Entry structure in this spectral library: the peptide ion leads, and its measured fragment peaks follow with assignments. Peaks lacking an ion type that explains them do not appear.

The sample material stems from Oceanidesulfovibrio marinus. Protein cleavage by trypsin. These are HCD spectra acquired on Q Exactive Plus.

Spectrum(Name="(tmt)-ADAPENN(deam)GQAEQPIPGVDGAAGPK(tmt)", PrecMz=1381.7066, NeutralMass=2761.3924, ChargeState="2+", ms2=[(230.17, 0.17, "tag ion"), (273.21, 0.03, "a1"), (301.21, 0.08, "b1"), (376.27, 0.03, "y1"), (416.23, 0.65, "b2"), (459.28, 0.04, "a3"), (473.33, 0.28, "y2"), (487.27, 0.29, "b3"), (530.35, 0.42, "y3"), (584.32, 0.03, "b4"), (601.39, 0.20, "y4"), (672.42, 0.05, "y5"), (713.37, 0.12, "b5"), (729.45, 0.74, "y6"), (827.41, 0.10, "b6"), (844.47, 0.14, "y7"), (942.44, 0.60, "b7"), (943.54, 0.05, "y8"), (999.46, 0.04, "b8"), (1000.56, 0.03, "y9"), (1079.61, 0.03, "y10-18"), (1097.62, 1.00, "y10"), (1127.52, 0.09, "b9"), (1138.57, 0.04, "y21^2+"), (1198.55, 0.08, "b10"), (1210.70, 0.02, "y11"), (1307.75, 0.25, "y12"), (1327.60, 0.14, "b11"), (1372.70, 0.08, "p-18^2+"), (1373.20, 0.19, "p-17^2+"), (1418.77, 0.08, "y13-17"), (1427.66, 0.03, "a12"), (1435.81, 0.03, "y13"), (1438.63, 0.03, "b12-17"), (1455.66, 0.30, "b12"), (1552.71, 0.05, "b13"), (1635.89, 0.04, "y15"), (1637.80, 0.05, "a14"), (1647.77, 0.03, "b14-18"), (1665.79, 0.37, "b14"), (1820.97, 0.16, "y17"), (1918.93, 0.03, "b17"), (1935.99, 0.03, "y18"), (2033.97, 0.09, "b18"), (2276.14, 0.04, "y21"), (2347.17, 0.04, "y22")])
Probability correct: 0.99

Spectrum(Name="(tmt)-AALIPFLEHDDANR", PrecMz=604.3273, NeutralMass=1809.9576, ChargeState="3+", ms2=[(110.07, 0.28, "imm. H"), (120.08, 0.11, "imm. F"), (175.12, 0.22, "y1"), (217.13, 0.19, "internal-PF-28"), (230.17, 0.19, "tag ion"), (245.13, 0.17, "internal-PF"), (267.11, 0.04, "internal-EH"), (273.21, 0.04, "a1"), (301.21, 0.11, "b1"), (358.21, 0.06, "internal-IPF"), (360.20, 0.21, "y3"), (364.16, 0.37, "y6^2+"), (372.24, 0.18, "b2"), (419.67, 0.09, "y7-18^2+"), (428.68, 0.05, "y7^2+"), (475.23, 0.19, "y4"), (485.22, 0.07, "y8^2+"), (485.33, 0.78, "b3"), (487.25, 0.04, "internal-PFLE"), (558.76, 0.05, "y9^2+"), (570.42, 0.05, "a4"), (590.25, 0.27, "y5"), (598.32, 0.04, "p-18^3+"), (598.41, 1.00, "b4"), (607.28, 0.17, "y10^2+"), (727.31, 0.33, "y6"), (838.35, 0.05, "y7-18"), (842.53, 0.20, "b6"), (856.35, 0.25, "y7"), (969.44, 0.14, "y8"), (1084.66, 0.04, "b8"), (1116.51, 0.07, "y9"), (1213.56, 0.09, "y10")])
Probability correct: 0.99

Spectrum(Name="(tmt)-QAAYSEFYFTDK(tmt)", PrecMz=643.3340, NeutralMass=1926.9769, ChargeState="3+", ms2=[(102.06, 0.07, "imm. E"), (120.08, 1.00, "imm. F"), (136.08, 0.44, "imm. Y"), (230.17, 0.13, "tag ion"), (376.27, 0.31, "y1"), (491.30, 0.17, "y2"), (500.30, 0.09, "b3"), (592.35, 0.30, "y3"), (663.37, 0.08, "b4"), (721.41, 0.04, "y4-18"), (732.39, 0.04, "b5-18"), (739.42, 0.15, "y4"), (879.44, 0.25, "b6"), (902.48, 0.06, "y5"), (1026.51, 0.16, "b7")])
Probability correct: 0.99